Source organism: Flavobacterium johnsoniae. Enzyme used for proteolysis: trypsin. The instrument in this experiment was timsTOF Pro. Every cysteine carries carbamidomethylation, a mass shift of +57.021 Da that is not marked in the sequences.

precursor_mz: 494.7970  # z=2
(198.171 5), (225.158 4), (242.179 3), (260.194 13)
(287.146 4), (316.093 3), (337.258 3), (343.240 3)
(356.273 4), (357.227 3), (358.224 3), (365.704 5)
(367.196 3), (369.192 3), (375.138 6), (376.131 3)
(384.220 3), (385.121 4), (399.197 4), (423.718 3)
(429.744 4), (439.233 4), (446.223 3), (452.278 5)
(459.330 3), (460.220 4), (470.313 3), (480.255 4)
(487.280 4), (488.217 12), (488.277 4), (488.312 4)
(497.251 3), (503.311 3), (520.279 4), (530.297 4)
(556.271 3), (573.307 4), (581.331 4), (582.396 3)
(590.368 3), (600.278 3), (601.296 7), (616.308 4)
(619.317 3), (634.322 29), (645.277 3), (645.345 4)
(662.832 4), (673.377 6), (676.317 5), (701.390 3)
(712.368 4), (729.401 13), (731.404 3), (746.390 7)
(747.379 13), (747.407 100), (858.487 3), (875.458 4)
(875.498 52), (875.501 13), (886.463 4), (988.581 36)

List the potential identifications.
LKLNMEIK (almost certain)

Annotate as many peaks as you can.
b2-NH3 at 225.158 | y2 at 260.194 | b3-H2O at 337.258 | y7-NH3²⁺ at 429.744 | int. LNME at 488.217 | y4 at 520.279 | y5-H2O at 616.308 | y5 at 634.322 | b6-NH3 at 712.368 | b6 at 729.401 | y6 at 747.407 | y7 at 875.501 | p at 988.581

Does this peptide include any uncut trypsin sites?
The missed-cleavage count is 1, with no cut after K2.

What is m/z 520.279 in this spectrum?
The signal at m/z 520.279 is annotated y4: the last 4 residues (MEIK), charge 1+.

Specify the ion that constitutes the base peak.
m/z 747.407 represents y6, namely the last 6 residues (LNMEIK), charge 1+.